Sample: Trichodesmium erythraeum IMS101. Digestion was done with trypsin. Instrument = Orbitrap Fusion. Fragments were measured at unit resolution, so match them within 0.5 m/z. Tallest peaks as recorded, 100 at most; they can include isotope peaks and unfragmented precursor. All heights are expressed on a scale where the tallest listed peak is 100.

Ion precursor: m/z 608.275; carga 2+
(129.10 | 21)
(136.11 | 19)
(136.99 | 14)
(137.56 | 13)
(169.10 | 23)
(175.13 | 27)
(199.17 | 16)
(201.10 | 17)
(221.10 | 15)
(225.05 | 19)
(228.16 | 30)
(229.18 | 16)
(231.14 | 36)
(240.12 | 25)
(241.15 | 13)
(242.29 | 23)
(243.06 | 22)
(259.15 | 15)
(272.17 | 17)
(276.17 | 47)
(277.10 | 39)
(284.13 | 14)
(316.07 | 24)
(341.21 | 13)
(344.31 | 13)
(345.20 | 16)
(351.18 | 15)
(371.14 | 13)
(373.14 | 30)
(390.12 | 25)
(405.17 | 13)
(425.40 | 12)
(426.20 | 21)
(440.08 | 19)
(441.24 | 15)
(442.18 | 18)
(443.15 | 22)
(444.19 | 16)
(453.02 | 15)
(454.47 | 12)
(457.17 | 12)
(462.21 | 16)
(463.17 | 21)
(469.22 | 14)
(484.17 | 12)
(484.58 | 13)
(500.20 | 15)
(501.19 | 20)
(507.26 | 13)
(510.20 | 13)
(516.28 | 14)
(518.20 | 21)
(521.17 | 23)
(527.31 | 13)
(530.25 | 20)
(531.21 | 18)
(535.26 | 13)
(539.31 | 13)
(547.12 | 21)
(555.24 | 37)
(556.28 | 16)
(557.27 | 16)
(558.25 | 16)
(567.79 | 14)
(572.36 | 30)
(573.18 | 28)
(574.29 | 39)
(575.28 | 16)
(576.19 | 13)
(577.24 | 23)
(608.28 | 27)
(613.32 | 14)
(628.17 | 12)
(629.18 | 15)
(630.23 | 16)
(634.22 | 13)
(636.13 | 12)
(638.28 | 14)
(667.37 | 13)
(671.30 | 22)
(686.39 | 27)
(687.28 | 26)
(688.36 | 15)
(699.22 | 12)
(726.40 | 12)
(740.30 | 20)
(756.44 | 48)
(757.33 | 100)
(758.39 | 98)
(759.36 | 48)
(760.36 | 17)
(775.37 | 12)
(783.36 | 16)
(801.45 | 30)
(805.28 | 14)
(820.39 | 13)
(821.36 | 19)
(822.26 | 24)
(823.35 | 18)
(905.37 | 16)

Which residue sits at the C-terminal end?
Phenylalanine, i.e. F.

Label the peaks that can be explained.
| m/z | ion |
|---|---|
| 390.12 | b3 +QNF |
| 518.20 | b4 +Q |
| 775.37 | b6 +QE |
| 276.17 | y2-H2O |
| 225.05 | b2-H2O |
| 373.14 | b3-NH3 |
| 500.20 | b4-H2O |
| 501.19 | b4-NH3 |
| 757.33 | b6-H2O |
| 905.37 | b7-NH3 |

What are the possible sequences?
  QNFQQEFQF (0.90)